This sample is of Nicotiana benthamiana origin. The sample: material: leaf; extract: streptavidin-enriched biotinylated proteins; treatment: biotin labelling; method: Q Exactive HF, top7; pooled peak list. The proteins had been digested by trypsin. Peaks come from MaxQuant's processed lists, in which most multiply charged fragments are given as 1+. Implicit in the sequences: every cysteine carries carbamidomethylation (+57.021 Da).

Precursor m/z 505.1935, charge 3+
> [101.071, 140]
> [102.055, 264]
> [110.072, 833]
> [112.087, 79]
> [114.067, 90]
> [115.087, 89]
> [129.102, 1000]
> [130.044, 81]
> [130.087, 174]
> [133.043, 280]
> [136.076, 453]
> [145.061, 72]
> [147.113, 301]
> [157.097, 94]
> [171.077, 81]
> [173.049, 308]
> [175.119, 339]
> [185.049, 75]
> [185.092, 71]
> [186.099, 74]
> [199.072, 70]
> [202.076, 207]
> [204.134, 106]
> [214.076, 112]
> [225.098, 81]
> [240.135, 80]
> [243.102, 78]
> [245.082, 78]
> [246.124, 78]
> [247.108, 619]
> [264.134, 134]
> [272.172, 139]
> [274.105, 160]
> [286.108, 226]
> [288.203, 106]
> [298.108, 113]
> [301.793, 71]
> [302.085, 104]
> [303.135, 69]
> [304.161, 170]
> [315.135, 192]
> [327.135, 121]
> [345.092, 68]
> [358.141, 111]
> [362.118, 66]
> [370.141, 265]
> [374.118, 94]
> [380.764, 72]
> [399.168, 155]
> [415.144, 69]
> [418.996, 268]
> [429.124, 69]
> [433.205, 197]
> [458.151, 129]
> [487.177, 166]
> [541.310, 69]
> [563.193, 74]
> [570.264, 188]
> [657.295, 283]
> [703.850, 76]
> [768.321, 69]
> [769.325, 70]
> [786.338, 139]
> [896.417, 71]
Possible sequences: {"QYCEM[Oxidation]ESHEER": "99%"}
Formula: C59H88N18O25S2 | Mass error: -1.5 ppm | Bonds covered: 6 of 10 | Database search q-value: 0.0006
Peak assignments:
175.119  y1
304.161  y2
433.205  y3
570.264  y4
657.295  y5
786.338  y6
768.321  y6-H2O
563.193  b4-H2O
101.071  a1
264.134  a2
102.055  immonium E
110.072  immonium H
112.087  immonium R-NH3
133.043  immonium C(cam)
136.076  immonium Y